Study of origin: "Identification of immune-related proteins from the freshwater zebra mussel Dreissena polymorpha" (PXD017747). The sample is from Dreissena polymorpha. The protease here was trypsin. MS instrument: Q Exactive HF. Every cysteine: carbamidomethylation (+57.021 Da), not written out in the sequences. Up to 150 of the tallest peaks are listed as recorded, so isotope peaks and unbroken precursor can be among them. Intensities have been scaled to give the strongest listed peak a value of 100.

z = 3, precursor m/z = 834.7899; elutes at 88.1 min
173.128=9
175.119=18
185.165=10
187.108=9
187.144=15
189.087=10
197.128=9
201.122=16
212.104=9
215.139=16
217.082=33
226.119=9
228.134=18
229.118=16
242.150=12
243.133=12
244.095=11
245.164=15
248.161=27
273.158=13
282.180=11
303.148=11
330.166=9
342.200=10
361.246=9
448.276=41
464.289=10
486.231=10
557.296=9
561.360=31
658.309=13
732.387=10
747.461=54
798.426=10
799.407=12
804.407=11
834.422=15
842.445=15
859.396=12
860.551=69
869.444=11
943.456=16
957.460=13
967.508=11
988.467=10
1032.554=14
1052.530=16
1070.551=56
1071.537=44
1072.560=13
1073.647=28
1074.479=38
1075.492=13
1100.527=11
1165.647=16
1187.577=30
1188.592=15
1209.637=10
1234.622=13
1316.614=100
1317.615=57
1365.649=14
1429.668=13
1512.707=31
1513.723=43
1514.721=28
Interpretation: TDLQVDRDMLEINVLSVLSLTK [very strong]
PTMs: none
Molecular formula: C108H188N28O37S
Matched intensity: 55%
Cleavages seen: 14 of 21
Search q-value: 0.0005
From protein: Dehydrogenase/reductase SDR family member 7 (DPMN_101897, A0A9D4LLX1)
Neutral mass: 2501.348 Da
Residues whose order the peaks leave open: T1-D2, Q4-V5, D6-D8, N13-V14, S16-V17, T21-K22
Marked peaks:
- 248.161: y2
- 361.246: y3
- 448.276: y4
- 561.360: y5
- 747.461: y7
- 860.551: y8
- 1073.647: y10
- 217.082: b2
- 330.166: b3
- 557.296: b5
- 943.456: b8
- 1074.479: b9
- 1187.577: b10
- 1316.614: b11
- 869.444: b15-H2O++
- 189.087: a2
- 173.128: int(LS-CO)
- 187.108: int(SV)
- 187.144: int(LT-CO)
- 197.128: int(LT-H2O)
- 201.122: int(LS)
- 215.139: int(LT)
- 228.134: int(QV)
- 229.118: int(DL)
- 242.150: int(LQ)
- 243.133: int(LE)
- 486.231: int(VDRD)
- 1075.492: b9 isotope
- 1317.615: b11 isotope